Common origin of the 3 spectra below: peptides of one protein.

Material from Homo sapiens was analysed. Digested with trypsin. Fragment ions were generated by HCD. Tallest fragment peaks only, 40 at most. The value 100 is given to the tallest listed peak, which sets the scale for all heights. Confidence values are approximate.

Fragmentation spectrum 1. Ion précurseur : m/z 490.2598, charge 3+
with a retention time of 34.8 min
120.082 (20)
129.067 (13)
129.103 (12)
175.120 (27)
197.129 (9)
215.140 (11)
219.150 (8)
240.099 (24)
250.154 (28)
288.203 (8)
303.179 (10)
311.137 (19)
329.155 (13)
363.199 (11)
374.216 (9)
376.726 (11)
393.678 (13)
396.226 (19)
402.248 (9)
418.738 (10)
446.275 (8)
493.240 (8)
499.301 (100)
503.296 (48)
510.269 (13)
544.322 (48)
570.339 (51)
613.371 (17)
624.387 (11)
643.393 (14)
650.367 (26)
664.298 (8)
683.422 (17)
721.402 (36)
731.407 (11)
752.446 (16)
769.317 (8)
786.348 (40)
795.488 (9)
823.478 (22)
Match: PGLQNM[Oxidation]ELAPVQR (secure)
Fragment ions:
- y1, 175.120
- y2, 303.179
- y3, 402.248
- y4, 499.301
- y4++, 250.154
- y5, 570.339
- y6, 683.422
- b4, 396.226
- b5, 510.269
- b7, 786.348
- b5-NH3, 493.240
- b7-NH3, 769.317
- internal PV, 197.129

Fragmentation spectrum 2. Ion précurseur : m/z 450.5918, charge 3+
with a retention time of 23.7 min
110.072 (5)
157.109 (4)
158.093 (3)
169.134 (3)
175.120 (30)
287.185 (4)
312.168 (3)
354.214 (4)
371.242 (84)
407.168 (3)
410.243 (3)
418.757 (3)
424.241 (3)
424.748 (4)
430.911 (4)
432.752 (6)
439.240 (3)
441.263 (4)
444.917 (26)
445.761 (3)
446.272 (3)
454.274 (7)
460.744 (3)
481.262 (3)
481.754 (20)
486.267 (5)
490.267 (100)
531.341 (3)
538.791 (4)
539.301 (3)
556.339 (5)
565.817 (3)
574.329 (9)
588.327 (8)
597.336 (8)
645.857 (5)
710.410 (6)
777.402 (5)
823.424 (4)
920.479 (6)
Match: RFLRPGHDPVR (secure)
Fragment ions:
- y1, 175.120
- y3, 371.242
- y4, 486.267
- y5++, 312.168
- y7, 777.402
- y10++, 597.336
- b4++, 287.185
- b7++, 432.752
- b8++, 490.267
- b9++, 538.791
- b10++, 588.327
- y1-H2O, 157.109
- y1-NH3, 158.093
- y3-NH3, 354.214
- b4-NH3, 556.339
- b6-NH3, 710.410
- b7-NH3++, 424.241
- b8-H2O++, 481.262
- b8-NH3++, 481.754
- precursor-NH3+++, 444.917
- internal PGHD, 407.168
- imm H, 110.072

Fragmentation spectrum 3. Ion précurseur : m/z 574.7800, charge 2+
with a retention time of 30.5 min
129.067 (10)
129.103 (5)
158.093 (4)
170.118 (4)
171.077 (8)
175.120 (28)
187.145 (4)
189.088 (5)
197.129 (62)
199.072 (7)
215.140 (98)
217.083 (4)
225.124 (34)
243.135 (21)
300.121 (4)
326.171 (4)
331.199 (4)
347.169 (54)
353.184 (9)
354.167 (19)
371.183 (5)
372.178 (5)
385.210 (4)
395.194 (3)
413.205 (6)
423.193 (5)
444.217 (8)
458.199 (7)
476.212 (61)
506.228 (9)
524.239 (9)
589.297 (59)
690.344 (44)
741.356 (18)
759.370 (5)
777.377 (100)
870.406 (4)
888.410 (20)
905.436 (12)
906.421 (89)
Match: EIQ[Deamidated]STLEGDR (secure)
Fragment ions:
- y1, 175.120
- y3, 347.169
- y4, 476.212
- y5, 589.297
- y6, 690.344
- y7, 777.377
- y8, 906.421
- b2, 243.135
- b3, 372.178
- y1-NH3, 158.093
- y4-H2O, 458.199
- y7-H2O, 759.370
- y8-H2O, 888.410
- b2-H2O, 225.124
- b3-H2O, 354.167
- a2, 215.140
- internal ST-H2O, 171.077
- internal ST, 189.088
- internal Q[Deamidated]S-H2O, 199.072
- internal Q[Deamidated]S, 217.083

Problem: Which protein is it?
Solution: LLGL scribble cell polarity complex component 2 (LLGL2, Q6P1M3).

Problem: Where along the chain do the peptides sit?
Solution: RFLRPGHDPVR (3-13), PGLQNMELAPVQR (686-698), EIQSTLEGDR (989-998).

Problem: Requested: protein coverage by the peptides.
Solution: 34 out of 1020 residues (3%).